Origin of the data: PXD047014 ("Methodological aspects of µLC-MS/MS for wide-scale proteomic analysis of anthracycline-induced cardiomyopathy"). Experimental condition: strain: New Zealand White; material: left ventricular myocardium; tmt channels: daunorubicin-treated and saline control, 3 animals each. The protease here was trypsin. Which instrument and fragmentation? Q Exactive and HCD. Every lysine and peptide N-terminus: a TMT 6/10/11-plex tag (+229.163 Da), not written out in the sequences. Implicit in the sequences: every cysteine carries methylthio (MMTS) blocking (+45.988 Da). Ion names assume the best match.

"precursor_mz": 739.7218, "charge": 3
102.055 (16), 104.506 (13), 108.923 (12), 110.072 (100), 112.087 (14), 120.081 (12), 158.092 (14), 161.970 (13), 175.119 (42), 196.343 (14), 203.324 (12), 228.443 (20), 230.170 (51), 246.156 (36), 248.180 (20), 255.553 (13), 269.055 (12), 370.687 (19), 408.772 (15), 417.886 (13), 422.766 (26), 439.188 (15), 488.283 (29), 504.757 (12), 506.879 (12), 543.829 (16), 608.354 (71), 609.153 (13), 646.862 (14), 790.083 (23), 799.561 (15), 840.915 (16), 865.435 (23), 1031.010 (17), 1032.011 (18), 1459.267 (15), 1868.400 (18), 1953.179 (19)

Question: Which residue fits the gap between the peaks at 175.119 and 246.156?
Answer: With a residue mass of 71.037, alanine (A) matches the gap of 71.037.

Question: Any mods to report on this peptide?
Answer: No, there is none to report.

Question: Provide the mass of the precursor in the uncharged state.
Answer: That works out to 2216.144 Da: (m/z − 1.00728) × 3.

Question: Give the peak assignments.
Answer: 175.119 -> y1+ +R, 246.156 -> y2+ +A, 488.283 -> y4+ +LE, 370.687 -> y6++ +HD, 422.766 -> b3++ +KQE, 543.829 -> b5++ +LE, 608.354 -> b6++ +E, 865.435 -> b10++, 158.092 -> y1-NH3+, 102.055 -> imm. E, 110.072 -> imm. H, 112.087 -> imm. R-NH3, 230.170 -> intact tag

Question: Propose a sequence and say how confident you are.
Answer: KQELEEICHDLEAR
Match probability: 99%

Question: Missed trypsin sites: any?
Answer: 1: after K1.

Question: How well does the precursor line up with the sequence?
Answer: From the calculated m/z, 739.7184, an error of +4.5 ppm follows.